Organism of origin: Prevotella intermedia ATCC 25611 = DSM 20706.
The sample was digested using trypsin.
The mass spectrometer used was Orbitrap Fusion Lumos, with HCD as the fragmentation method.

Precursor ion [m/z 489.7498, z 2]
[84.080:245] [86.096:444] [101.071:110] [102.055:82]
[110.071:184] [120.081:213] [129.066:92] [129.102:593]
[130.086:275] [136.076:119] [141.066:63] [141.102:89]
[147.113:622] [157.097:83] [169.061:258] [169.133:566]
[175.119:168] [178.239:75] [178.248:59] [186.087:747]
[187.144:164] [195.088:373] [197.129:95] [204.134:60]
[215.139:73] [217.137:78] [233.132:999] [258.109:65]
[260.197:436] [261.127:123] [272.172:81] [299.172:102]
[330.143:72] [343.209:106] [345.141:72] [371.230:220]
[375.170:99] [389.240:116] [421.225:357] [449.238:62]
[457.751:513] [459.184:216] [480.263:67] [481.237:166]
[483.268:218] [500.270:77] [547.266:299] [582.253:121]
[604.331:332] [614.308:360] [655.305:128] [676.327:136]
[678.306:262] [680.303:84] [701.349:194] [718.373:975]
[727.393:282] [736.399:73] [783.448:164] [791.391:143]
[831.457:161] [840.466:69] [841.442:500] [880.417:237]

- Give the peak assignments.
  84.08 immonium K-NH3, 86.10 immonium L/I, 101.07 immonium Q, 102.06 immonium E, 129.10 y(1)-H2O, 130.09 y(1)-NH3, 147.11 y(1), 197.13 b(2)-CH4SO, 233.13 a(2), 260.20 y(2), 261.13 b(2), 330.14 internal NSQ, 345.14 internal SQE, 371.23 y(3)-H2O, 375.17 b(3), 389.24 y(3), 457.75 precursor-CH4SO++, 459.18 internal NSQE, 481.24 precursor-NH3++, 500.27 y(4)-NH3, 604.33 y(5), 655.31 b(6)-CH4SO, 701.35 y(6)-NH3, 718.37 y(6), 831.46 y(7)

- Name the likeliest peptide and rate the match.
  M[Oxidation]INSQEIK
Match confidence: confident

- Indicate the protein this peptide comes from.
  Elongation factor P (efp, A0A2A6EID5), residues 1 to 8.